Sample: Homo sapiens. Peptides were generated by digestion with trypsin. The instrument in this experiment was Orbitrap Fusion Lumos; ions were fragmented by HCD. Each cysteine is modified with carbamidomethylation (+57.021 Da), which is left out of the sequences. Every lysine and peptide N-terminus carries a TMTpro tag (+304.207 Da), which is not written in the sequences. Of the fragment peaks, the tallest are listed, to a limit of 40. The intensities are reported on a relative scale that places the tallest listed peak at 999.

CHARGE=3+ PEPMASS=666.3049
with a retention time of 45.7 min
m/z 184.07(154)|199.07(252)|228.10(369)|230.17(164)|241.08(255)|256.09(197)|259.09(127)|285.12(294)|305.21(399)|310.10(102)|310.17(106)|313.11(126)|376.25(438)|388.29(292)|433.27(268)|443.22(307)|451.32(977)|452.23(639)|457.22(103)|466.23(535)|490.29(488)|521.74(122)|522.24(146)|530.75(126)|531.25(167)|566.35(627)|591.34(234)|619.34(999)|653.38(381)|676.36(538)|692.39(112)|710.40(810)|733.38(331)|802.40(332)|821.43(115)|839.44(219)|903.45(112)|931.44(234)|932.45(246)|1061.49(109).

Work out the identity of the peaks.
y1 +K (451.32), y2 +D (566.35), y3 +S (653.38), y4 +G (710.40), y5 +E (839.44), b1 +A (376.25), b2 +G (433.27), b3 +G (490.29), b4 +E (619.34), b5 +G (676.36), b6 +G (733.38), y4-H2O (692.39), y5-H2O (821.43), b7-H3PO4 (802.40), b8-H3PO4 (931.44), a4 (591.34), internal EE-H2O (241.08), internal EE (259.09), intact tag (305.21), b8-H3PO4 13C (932.45)

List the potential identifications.
AGGEGGS[Phospho]EEEGSDK (99%)